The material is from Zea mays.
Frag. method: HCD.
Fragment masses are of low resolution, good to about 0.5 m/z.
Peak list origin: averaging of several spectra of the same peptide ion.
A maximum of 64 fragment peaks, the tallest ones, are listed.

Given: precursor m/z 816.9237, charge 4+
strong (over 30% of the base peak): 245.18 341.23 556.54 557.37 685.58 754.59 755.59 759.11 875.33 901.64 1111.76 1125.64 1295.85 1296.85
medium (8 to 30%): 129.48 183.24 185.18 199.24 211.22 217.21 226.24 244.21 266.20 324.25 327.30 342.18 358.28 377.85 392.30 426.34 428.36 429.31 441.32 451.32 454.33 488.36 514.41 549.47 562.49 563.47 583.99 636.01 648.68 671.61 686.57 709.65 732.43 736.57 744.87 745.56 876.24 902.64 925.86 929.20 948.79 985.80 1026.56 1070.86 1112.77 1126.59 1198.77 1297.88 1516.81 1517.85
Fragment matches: 244.21 [y(2)], 428.36 [y(4)], 556.54 [y(5)], 754.59 [y(7)], 377.85 [y(7)++], 901.64 [y(8)], 451.32 [y(8)++], 1111.76 [y(10)], 1198.77 [y(11)], 1295.85 [y(12)], 648.68 [y(12)++], 875.33 [y(16)++], 583.99 [y(16)+++], 948.79 [y(17)++], 1070.86 [y(19)++], 266.20 [b(3)], 1026.56 [b(9)], 1125.64 [b(10)], 563.47 [b(10)++], 1516.81 [b(13)], 759.11 [b(13)++], 929.20 [b(16)++], 985.80 [b(17)++], 226.24 [y(2)-H2O], 736.57 [y(7)-H2O], 685.58 [b(12)++ or b(6)], 755.59 [y(7) 13C], 902.64 [y(8) 13C], 1112.77 [y(10) 13C], 1126.59 [b(10) 13C], 1296.85 [y(12) 13C], 1517.85 [b(13) 13C]
Putative peptide: AGHYQKPEDVPFFPQDLPSPLFPTKPSPK
Confidence in the match: high
Modifications: none; Share of listed intensity explained: 60%; Bonds covered: 14 of 28; Species: Zea mays; Residues whose order the peaks leave open: A1-H3, Y4-D9, P11-F12, P14-D16, P20-L21, P23-T24, P26-S27, P28-K29